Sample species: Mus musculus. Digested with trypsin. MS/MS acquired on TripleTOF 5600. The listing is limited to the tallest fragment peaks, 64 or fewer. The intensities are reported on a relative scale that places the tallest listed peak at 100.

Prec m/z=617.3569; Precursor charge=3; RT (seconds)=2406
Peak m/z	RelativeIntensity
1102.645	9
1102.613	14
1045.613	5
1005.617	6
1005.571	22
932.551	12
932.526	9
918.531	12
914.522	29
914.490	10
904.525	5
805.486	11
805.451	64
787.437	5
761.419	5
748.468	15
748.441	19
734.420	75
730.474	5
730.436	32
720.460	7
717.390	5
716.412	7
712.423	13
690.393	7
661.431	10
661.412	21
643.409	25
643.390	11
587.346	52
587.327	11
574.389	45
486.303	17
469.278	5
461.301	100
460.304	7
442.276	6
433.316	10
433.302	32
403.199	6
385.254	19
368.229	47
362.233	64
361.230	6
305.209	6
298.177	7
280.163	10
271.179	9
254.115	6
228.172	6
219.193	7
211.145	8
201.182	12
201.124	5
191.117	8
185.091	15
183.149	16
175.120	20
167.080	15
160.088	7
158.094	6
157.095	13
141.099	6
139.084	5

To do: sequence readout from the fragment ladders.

Neutral mass 1849.049 Da (precursor m/z 617.3569, 3+).

y series, read from the C-terminus, beginning at water plus a proton (19.018):
y1 175.120: +156.102 = R
y3 385.254: +210.134 = a gap that may be L/I + P (this step gives no order)
y4 486.303: +101.049 = T
y5 587.346: +101.043 = T
y6 734.420: +147.074 = F
y7 805.451: +71.031 = A
y8 918.531: +113.080 = L/I
y9 1005.571: +87.040 = S
y10 1102.613: +97.042 = P
Whole peptide (MH+) minus the last y ion: 747.44 = a stretch that the mass alone does not identify

b ladder, starting at 1.007 for a proton, read from the N-terminus:
b1 362.233: +361.226 = G with the terminal +304.21
b2 461.301: +99.068 = V
b3 574.389: +113.088 = L/I
b4 661.412: +87.023 = S
b5 748.441: +87.029 = S
b7 932.526: +184.085 = a gap that may be P + S (this step gives no order)
b8 1045.613: +113.087 = L/I

What the steps support is [+304.2054]-GVLSSPSLAFTT[210.134 Da]R; they leave the rest open. I and L are not distinguished.

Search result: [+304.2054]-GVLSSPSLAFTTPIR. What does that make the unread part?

PI accounts for the 210.134 gap (calc. 210.137).
The whole peptide comes to 1849.062 Da, against 1849.049 measured.

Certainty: 99%
Fragment assignments:
b2	461.301
y6	734.420
y7	805.451
b1	362.233
y5	587.346
y3-NH3	368.229
b3	574.389
b5-H2O	730.436
a2	433.302
b7-H2O	914.522
b4-H2O	643.409
y9	1005.571
b4	661.412
y1	175.120
b5	748.441
y3	385.254
y4	486.303
int. PI-CO	183.149
int. SP-H2O	167.080
int. SP	185.091
y10	1102.613
int. SP-CO	157.095
y8	918.531
int. PSL-H2O	280.163
y2-NH3	271.179
b7	932.526
int. PI	211.145
y6-H2O	716.412
int. PSL	298.177
intact tag	305.209
y1-NH3	158.094
y6-NH3	717.390
y7-H2O	787.437
y4-NH3	469.278
int. LS	201.124
b8	1045.613